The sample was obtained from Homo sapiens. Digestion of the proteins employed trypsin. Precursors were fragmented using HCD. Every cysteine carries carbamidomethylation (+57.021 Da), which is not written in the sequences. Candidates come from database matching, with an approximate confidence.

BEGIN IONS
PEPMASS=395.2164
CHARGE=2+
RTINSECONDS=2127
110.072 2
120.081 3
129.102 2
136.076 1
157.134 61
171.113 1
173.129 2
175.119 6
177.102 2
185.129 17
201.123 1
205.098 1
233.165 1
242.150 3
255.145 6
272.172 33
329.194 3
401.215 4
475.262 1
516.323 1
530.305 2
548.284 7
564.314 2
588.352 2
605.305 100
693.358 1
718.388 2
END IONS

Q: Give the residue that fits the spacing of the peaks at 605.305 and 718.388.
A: The two peaks differ by 113.083; this matches leucine or isoleucine (L/I), residue mass 113.084.

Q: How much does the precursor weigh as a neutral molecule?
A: With 1.00728 as the proton mass, (m/z − 1.00728) × 2 = 788.418 Da.

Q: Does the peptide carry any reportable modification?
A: No, nothing to report.

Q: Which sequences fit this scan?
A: ALGFEPR, near certain, 99%

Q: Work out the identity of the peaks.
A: {"120.081": "F immonium", "157.134": "a2", "171.113": "int. LG", "175.119": "y1", "177.102": "int. GF-CO", "185.129": "b2", "205.098": "int. GF", "242.150": "b3", "255.145": "y2-NH3", "272.172": "y2", "401.215": "y3", "548.284": "y4", "605.305": "y5", "718.388": "y6"}